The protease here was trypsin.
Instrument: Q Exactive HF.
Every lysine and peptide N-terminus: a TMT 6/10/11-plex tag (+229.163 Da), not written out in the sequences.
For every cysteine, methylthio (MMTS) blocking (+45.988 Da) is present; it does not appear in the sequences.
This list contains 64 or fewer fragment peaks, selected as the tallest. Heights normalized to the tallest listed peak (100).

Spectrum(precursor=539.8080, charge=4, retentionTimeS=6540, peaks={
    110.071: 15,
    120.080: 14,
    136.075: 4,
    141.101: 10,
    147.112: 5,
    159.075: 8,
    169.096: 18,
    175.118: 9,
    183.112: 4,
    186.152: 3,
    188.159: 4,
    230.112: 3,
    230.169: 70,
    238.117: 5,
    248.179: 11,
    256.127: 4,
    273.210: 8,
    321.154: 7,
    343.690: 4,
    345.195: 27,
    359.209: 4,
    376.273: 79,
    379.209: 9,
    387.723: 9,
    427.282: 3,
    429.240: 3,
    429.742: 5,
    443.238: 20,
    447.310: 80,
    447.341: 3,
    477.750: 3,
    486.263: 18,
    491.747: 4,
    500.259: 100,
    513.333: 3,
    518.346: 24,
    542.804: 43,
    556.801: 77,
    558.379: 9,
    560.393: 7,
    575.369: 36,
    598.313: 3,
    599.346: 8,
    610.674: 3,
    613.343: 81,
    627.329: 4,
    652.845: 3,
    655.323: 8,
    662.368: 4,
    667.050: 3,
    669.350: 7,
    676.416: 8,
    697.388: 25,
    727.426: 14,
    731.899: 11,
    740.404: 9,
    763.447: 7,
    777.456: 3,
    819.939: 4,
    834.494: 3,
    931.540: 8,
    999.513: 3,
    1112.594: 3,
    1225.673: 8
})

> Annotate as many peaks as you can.
141.101 [int PA-CO]; 159.075 [int AS]; 169.096 [int PA]; 230.112 [int TGA]; 230.169 [cleaved tag]; 238.117 [int PAS-H2O]; 256.127 [int PAS]; 343.690 [b5^2]; 345.195 [b1]; 376.273 [y1]; 379.209 [b6^2]; 443.238 [b7^2]; 447.310 [y2]; 491.747 [b8-NH3^2]; 500.259 [b8^2]; 518.346 [y3]; 556.801 [b9^2]; 575.369 [y4]; 598.313 [b4-NH3]; 613.343 [b10^2]; 669.350 [b5-NH3]; 676.416 [y5]; 697.388 [b12^2]; 731.899 [b13-H2O^2]; 763.447 [y6]; 819.939 [b15^2]; 931.540 [y8]; 999.513 [b8]; 1112.594 [b9]; 1225.673 [b10]

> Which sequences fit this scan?
* DGRGAAQNIIPASTGAAK (prob. 99%)

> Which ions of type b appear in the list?
b1, b5, b6, b7, b8, b9, b10, b12 and b15.

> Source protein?
Glyceraldehyde-3-phosphate dehydrogenase (Gapdh, P16858, Mus musculus), residues 196 to 213 (not unique: other genes encoding it, 11).

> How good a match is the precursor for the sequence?
Calculation gives m/z 539.8102, hence an error of -4.0 ppm.

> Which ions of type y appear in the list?
y1, y2, y3, y4, y5, y6 and y8.